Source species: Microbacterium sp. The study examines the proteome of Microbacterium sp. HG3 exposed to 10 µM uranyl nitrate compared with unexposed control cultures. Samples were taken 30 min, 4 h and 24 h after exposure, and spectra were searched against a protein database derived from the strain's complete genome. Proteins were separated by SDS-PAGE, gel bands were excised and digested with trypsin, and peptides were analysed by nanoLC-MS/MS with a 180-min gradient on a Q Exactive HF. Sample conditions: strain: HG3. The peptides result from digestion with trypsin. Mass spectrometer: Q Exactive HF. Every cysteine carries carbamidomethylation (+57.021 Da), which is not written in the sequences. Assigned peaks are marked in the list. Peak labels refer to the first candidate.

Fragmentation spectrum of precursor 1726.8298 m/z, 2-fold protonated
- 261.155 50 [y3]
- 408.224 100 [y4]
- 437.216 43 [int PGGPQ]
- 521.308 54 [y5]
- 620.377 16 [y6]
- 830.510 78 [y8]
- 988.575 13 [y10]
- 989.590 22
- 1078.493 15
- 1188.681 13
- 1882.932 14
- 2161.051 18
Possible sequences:
1. DFTLPGGPQSYIYDASM[+15.9949]NYQAEGTPLVIFGGK	55%
Observed mass: 3451.645 Da